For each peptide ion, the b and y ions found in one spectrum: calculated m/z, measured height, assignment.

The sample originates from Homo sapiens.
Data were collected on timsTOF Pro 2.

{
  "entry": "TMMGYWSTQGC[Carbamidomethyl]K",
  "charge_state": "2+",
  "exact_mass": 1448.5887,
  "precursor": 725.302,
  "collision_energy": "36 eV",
  "mass": [233.095, 1086.467, 421.157, 1217.508, 680.303, 866.383, 1029.446, 584.221, 1086.438, 492.223, 593.271, 364.165, 1348.548],
  "RelativeIntensity": [100, 94, 77, 77, 53, 41, 39, 36, 24, 21, 14, 12, 12],
  "label": ["b2", "y9", "b4", "y10", "y6", "y7", "y8", "b5", "b9", "y4", "y5", "y3", "y11"]
}

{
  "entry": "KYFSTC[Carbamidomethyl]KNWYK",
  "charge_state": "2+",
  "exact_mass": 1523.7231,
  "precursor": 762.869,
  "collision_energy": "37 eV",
  "mass": [310.176, 496.255, 627.314, 1086.504, 1029.482, 1396.635, 1215.562, 1378.625],
  "RelativeIntensity": [100, 80, 74, 65, 51, 26, 15, 12],
  "label": ["y2", "y3", "b5", "y8", "b8", "y10", "b9", "b10"]
}

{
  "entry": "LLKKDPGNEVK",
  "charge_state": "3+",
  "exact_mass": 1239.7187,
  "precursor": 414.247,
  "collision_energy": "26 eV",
  "mass": [643.341, 322.174, 246.181, 546.288, 564.325, 886.463, 758.368, 866.509, 507.783, 443.735, 598.392],
  "RelativeIntensity": [100, 86, 64, 53, 38, 27, 21, 21, 20, 9, 9],
  "label": ["y6", "y6++", "y2", "y5", "y10++", "y8", "y7", "b8", "y9++", "y8++", "b5"]
}

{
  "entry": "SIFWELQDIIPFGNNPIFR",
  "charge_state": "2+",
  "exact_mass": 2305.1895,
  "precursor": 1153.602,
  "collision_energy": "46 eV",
  "mass": [1061.553, 1132.567, 1019.483, 1174.637, 1245.651],
  "RelativeIntensity": [100, 75, 23, 23, 23],
  "label": ["y9", "b9", "b8", "y10", "b10"]
}

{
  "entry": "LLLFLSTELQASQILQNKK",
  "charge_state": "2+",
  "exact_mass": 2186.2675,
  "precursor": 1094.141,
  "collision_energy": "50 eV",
  "mass": [340.259, 917.534, 227.175, 871.536, 1158.677, 600.412, 687.444, 389.251, 487.328, 1270.748, 517.309, 1500.838, 958.568, 630.393, 1399.790, 1030.618, 743.477, 1029.605],
  "RelativeIntensity": [100, 69, 60, 53, 46, 38, 38, 35, 32, 32, 31, 29, 28, 18, 17, 15, 14, 14],
  "label": ["b3", "b8", "b2", "y7", "b10", "b5", "b6", "y3", "b4", "y11", "y4", "y13", "y8", "y5", "y12", "b9", "y6", "y9"]
}

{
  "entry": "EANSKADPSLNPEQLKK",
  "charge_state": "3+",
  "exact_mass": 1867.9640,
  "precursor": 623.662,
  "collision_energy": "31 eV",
  "mass": [450.707, 777.928, 428.748, 742.446, 601.294, 1153.658, 900.406, 716.321, 856.489, 371.727, 645.393, 969.573, 1013.490],
  "RelativeIntensity": [100, 100, 80, 68, 57, 55, 54, 50, 34, 31, 31, 27, 14],
  "label": ["b9++", "y14++", "y7++", "y6", "b6", "y10", "b9", "b7", "y7", "y6++", "y5", "y8", "b10"]
}

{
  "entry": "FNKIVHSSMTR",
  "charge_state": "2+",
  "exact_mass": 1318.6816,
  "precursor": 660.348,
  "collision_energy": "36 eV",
  "mass": [817.398, 503.298, 718.330, 494.239, 602.366, 1172.620, 407.207, 581.271, 1058.578, 930.483, 262.119, 390.214],
  "RelativeIntensity": [100, 87, 87, 56, 49, 46, 36, 25, 25, 23, 11, 10],
  "label": ["y7", "b4", "y6", "y4", "b5", "y10", "y3", "y5", "y9", "y8", "b2", "b3"]
}

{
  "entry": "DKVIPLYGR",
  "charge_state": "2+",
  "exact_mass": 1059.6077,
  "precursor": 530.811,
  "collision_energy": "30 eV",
  "mass": [605.341, 718.425, 395.204, 817.493, 508.288, 343.198, 244.129, 456.282],
  "RelativeIntensity": [100, 75, 35, 29, 23, 21, 18, 17],
  "label": ["y5", "y6", "y3", "y7", "y4", "b3", "b2", "b4"]
}

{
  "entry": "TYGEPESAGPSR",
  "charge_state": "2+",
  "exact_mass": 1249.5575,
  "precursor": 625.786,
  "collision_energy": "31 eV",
  "mass": [800.390, 574.294, 416.225, 986.454, 487.262, 322.140, 265.118, 929.432, 451.182, 703.337, 835.347, 359.204],
  "RelativeIntensity": [100, 68, 67, 66, 54, 47, 43, 31, 31, 19, 15, 8],
  "label": ["y8", "y6", "y4", "y10", "y5", "b3", "b2", "y9", "b4", "y7", "b8", "y3"]
}

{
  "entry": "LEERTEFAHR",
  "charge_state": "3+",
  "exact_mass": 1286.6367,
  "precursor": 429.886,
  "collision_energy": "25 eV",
  "mass": [587.784, 523.262, 758.368, 659.326, 312.178, 458.741, 530.283, 383.215, 760.374],
  "RelativeIntensity": [100, 67, 64, 62, 61, 58, 33, 31, 12],
  "label": ["y9++", "y8++", "b6", "y5", "y2", "y7++", "y4", "y3", "y6"]
}

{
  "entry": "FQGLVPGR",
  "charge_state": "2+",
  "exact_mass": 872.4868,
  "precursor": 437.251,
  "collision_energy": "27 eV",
  "mass": [598.367, 329.193, 333.156, 541.346, 428.262, 446.240, 726.426],
  "RelativeIntensity": [100, 30, 25, 22, 18, 15, 8],
  "label": ["y6", "y3", "b3", "y5", "y4", "b4", "y7"]
}